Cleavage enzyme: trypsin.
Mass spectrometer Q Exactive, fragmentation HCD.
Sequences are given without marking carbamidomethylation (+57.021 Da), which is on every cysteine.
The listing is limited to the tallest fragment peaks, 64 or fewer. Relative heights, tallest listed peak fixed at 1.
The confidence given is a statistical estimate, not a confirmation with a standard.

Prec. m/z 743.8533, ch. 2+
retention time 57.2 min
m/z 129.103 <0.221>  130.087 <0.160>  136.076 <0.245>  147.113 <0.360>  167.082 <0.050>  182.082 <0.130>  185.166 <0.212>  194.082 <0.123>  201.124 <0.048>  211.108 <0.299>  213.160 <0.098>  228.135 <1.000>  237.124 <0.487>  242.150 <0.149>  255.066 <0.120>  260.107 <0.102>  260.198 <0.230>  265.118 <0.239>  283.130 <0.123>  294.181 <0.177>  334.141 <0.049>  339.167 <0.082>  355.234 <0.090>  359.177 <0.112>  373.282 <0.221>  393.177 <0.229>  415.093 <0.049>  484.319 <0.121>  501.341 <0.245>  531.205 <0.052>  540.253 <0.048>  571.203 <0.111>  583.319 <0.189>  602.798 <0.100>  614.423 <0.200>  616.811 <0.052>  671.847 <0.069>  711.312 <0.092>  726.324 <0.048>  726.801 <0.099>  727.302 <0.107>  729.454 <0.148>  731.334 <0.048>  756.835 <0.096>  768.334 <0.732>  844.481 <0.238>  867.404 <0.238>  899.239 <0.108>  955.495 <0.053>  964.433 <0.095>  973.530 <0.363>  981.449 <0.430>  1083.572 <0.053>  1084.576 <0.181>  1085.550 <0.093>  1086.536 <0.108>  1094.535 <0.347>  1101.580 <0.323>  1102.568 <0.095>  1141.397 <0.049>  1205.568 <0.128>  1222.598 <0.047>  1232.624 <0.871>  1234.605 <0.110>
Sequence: TYQLNVGGNMDFK
Match probability: 0.99
Close rivals: none
Modifications: none; Molecular formula: C65H99N17O21S; Precursor mass error: -0.1 ppm; Explained intensity: 37%; Bond coverage: 9 of 12; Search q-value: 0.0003; Observed mass: 1485.692 Da; Residues the ladder does not order: T1-Y2, G8-N9, M10-D11
Fragment ions:
  147.113 y1+ +K
  294.181 y2+ +F
  540.253 y4+ +MD
  711.312 y6+ +GN
  768.334 y7+ +G
  867.404 y8+ +V
  981.449 y9+ +N
  1094.535 y10+ +L
  1222.598 y11+ +Q
  265.118 b2+ +TY
  393.177 b3+ +Q
  129.103 y1-H2O+
  130.087 y1-NH3+
  964.433 y9-NH3+
  1205.568 y11-NH3+
  602.798 y11-H2O++
  237.124 a2+
  136.076 immonium Y